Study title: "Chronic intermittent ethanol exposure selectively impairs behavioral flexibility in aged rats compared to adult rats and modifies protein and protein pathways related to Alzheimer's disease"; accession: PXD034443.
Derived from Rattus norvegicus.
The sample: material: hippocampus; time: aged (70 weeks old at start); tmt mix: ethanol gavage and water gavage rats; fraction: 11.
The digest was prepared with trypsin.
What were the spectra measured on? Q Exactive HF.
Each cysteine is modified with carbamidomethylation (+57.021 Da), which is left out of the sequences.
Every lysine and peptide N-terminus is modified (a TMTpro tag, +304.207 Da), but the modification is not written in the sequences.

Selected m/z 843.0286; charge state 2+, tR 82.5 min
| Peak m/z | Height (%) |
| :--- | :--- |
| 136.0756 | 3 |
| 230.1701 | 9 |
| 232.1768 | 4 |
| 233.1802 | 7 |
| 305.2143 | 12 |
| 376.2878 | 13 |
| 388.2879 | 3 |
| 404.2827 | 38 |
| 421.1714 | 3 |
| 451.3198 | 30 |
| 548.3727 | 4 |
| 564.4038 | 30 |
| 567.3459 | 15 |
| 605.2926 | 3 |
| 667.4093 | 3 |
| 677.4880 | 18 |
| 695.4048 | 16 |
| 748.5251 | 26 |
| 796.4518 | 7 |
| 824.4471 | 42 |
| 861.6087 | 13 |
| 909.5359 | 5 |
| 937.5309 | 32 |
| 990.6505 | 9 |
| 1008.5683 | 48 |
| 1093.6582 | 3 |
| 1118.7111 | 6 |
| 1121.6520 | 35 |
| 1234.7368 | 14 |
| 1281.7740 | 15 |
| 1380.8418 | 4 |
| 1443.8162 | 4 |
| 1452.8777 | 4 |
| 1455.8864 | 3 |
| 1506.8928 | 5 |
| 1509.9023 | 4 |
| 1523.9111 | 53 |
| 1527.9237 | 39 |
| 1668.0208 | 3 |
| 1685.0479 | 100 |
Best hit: VYQEIAILK
Estimated confidence: secure
Elemental formula: C67[13C]14H135N13[15N]4O20
Calculated monoisotopic mass: 1684.0420 Da
Bonds covered: 8 of 8
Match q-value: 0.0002
Observed mass: 1684.043 Da
Annotated peaks: 451.3198 is y(1), 564.4038 is y(2), 677.4880 is y(3), 748.5251 is y(4), 861.6087 is y(5), 990.6505 is y(6), 1118.7111 is y(7), 1281.7740 is y(8), 404.2827 is b(1), 567.3459 is b(2), 695.4048 is b(3), 824.4471 is b(4), 937.5309 is b(5), 1008.5683 is b(6), 1121.6520 is b(7), 1234.7368 is b(8), 376.2878 is a(1), 667.4093 is a(3), 796.4518 is a(4), 909.5359 is a(5), 1093.6582 is a(7), 1685.0479 is p, 421.1714 is internal-YQE, 136.0756 is imm Y, 305.2143 is intact tag